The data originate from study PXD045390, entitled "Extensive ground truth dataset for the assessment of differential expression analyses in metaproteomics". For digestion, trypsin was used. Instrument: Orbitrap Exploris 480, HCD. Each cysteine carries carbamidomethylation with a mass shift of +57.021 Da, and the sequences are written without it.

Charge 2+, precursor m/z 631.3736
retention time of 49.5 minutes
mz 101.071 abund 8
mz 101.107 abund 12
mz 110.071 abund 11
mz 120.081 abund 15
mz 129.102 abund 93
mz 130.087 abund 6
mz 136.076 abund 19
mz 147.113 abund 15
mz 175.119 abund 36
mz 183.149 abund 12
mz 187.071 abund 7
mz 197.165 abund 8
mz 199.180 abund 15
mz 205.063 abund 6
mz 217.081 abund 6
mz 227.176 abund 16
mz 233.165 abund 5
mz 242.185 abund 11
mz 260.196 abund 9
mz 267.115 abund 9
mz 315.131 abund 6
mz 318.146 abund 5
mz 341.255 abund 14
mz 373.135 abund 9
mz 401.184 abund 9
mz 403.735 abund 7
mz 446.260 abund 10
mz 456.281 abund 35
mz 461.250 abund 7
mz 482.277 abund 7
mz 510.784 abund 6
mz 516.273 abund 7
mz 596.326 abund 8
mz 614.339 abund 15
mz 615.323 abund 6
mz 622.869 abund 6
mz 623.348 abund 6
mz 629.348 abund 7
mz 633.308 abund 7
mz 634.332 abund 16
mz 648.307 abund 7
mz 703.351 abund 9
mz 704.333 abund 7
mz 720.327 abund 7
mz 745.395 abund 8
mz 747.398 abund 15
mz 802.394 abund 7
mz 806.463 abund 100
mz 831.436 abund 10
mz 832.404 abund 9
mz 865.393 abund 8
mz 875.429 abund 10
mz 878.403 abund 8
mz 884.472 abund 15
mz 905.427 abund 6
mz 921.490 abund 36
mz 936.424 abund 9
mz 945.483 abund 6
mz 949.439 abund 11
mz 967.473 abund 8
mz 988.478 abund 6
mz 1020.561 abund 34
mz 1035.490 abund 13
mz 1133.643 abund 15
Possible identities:
1. KLVDPLNHAVR (confident)
Mods: none
Chemical formula: C56H96N18O15
Theoretical neutral mass: 1260.7303 Da
Mass error: +1.9 ppm
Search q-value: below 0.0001
Order taken from the database: P5-L6, N7-V10
Labelled peaks: 101.107: a1, 110.071: immonium H, 175.119: y1, 242.185: b2, 341.255: b3, 403.735: y7^2, 456.281: b4, 461.250: y8^2, 510.784: y9^2, 596.326: y5, 806.463: y7, 921.490: y8, 1020.561: y9, 1133.643: y10